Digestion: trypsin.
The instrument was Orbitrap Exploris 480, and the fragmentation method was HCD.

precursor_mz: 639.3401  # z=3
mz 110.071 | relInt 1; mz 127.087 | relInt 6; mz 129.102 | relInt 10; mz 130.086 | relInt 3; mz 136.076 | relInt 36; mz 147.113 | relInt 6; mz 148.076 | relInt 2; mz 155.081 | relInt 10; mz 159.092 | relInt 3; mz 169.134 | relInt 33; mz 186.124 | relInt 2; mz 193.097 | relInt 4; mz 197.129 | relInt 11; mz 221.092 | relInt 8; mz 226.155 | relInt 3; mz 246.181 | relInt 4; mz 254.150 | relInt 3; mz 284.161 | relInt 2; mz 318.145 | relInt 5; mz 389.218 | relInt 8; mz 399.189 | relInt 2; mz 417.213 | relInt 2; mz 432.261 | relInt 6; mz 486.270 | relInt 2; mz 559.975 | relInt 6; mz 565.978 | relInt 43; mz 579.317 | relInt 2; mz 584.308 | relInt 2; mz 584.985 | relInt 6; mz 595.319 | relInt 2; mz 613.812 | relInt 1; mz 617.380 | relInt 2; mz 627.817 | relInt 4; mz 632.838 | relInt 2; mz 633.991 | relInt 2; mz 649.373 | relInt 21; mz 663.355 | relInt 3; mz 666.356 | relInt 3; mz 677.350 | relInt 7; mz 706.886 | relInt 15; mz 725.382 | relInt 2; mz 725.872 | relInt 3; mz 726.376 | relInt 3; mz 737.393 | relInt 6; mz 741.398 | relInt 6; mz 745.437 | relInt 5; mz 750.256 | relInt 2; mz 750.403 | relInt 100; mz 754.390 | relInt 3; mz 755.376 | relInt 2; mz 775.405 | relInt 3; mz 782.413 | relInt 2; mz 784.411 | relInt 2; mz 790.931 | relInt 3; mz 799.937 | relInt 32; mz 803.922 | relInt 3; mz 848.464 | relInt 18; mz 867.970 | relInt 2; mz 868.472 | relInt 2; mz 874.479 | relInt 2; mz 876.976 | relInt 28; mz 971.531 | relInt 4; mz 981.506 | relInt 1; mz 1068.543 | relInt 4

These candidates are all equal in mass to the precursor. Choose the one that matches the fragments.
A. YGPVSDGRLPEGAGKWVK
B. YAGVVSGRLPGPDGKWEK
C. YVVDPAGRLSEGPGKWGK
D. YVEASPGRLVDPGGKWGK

A
Matched b and y fragment ions: 17 for A, 2 for B, 4 for C and 2 for D.

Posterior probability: 99%
Labelled peaks:
int(GP-CO): 127.087
y1-H2O: 129.102
y1-NH3: 130.086
immonium Y: 136.076
y1: 147.113
int(GP): 155.081
immonium W: 159.092
int(PV-CO): 169.134
int(GK): 186.124
a2: 193.097
int(PV): 197.129
b2: 221.092
y2: 246.181
int(GPV): 254.150
int(PVS): 284.161
b3: 318.145
a4: 389.218
int(PVSD): 399.189
b4: 417.213
y3: 432.261
y9²⁺: 486.270
y16³⁺: 565.978
y17³⁺: 584.985
y5: 617.380
y12²⁺: 649.373
y13²⁺: 706.886
y14-H2O²⁺: 741.398
y7: 745.437
y14²⁺: 750.403
y15-H2O²⁺: 790.931
y15²⁺: 799.937
y16²⁺: 848.464
y17-H2O²⁺: 867.970
y17-H2O²⁺+i: 868.472
y8: 874.479
y17²⁺: 876.976
y9: 971.531